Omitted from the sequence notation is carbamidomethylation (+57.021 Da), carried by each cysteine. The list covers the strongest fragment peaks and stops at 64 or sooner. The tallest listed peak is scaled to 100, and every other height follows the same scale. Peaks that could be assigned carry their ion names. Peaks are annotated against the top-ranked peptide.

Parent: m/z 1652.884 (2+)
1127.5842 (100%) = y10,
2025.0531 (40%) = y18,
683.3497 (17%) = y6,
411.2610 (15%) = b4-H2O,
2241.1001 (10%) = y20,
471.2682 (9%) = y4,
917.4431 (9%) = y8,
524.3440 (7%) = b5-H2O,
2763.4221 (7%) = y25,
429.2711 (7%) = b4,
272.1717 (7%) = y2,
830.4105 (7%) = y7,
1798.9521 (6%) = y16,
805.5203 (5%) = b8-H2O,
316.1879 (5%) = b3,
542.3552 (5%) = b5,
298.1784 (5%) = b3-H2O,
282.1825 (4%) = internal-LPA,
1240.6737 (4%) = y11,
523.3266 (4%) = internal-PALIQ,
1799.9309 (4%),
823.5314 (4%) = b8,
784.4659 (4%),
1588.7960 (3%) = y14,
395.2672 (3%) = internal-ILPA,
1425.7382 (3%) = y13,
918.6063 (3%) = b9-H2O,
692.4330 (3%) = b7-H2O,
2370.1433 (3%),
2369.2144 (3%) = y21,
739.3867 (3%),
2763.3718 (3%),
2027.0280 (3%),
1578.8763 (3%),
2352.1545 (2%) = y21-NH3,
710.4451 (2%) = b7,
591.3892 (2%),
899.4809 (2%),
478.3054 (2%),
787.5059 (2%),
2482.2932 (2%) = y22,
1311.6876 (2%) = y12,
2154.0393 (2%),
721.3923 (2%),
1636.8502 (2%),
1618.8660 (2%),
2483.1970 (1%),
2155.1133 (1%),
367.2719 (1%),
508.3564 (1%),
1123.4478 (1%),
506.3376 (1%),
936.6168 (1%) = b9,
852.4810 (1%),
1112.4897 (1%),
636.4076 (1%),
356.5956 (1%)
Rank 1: TITILPALIQSEPEPIYNAIPLSFPDAQPR
Assignment confidence: 0.99
From protein: Complement component C9 (c9, B8A565) | Residues whose order the peaks leave open: T1-T3, P6-A7, S11-E12, P13-E14, P15-I16, P21-L22, P25-D26, A27-Q28, P29-R30

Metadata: The sample was prepared from Danio rerio. Sample conditions: material: regenerating mandible tissue. Cleavage enzyme: trypsin. Instrument | Q Exactive HF. These are deconvoluted peaks, so an ion of higher charge, the precursor included, can appear at its 1+ m/z.